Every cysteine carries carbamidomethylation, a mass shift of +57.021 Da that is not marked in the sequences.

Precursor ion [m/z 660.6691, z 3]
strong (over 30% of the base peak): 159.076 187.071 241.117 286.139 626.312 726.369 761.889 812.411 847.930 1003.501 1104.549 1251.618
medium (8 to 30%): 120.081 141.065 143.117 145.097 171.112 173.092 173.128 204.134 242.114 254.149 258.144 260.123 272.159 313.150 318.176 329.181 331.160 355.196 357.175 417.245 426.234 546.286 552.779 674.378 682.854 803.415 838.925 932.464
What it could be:
  N[+0.9840]AVATASIFTAEEKEVNGK - very likely
Modified residues: deamidation on N1 | Chemical formula: C85H138N22O32 | Calculated mass: 1978.9848 Da | Explained intensity: 88% | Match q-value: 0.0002 | Measured neutral mass: 1978.985 Da | Order not fixed by the main ion series: N1-A2, G18-K19
What each peak is: 120.081: Imm-F, 143.117: internal AV-CO, 145.097: internal AT-CO, 159.076: a2, 171.112: internal AV, 173.092: internal AT, 187.071: b2, 204.134: y2, 242.114: internal TAS-H2O, 254.149: internal VAT-H2O, 258.144: a3, 260.123: internal TAS, 272.159: internal VAT, 286.139: b3, 318.176: y3, 329.181: y6-NH3²⁺, 331.160: internal ATAS, 357.175: b4, 417.245: y4, 546.286: y5, 552.779: y10²⁺, 626.312: y11²⁺, 674.378: y6, 682.854: y12²⁺, 726.369: y13²⁺, 761.889: y14²⁺, 803.415: y7, 812.411: y15²⁺, 838.925: y16-H2O²⁺, 847.930: y16²⁺, 932.464: y8, 1003.501: y9, 1104.549: y10, 1251.618: y11

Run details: organism=Marchantia polymorpha. The study compares Marchantia polymorpha knock-down mutants of the FERONIA homolog (Mpfer-1) and the MARIS homolog (Mpmri-1) with wild-type Tak-1 and Tak-2 by transcriptomics and proteomics. It asks how these cell wall integrity components regulate defense and abscisic acid responses. Recorded for this sample: run type: fraction series; material: thallus with rhizoids; pooled conditions: Tak-1, Tak-2, Mpfer-1, Mpmri-1; extract: strong cation exchange fractionation; fraction: SCX fraction 5. The digestion used trypsin. The spectra come from Q Exactive Plus, and fragmentation was by HCD.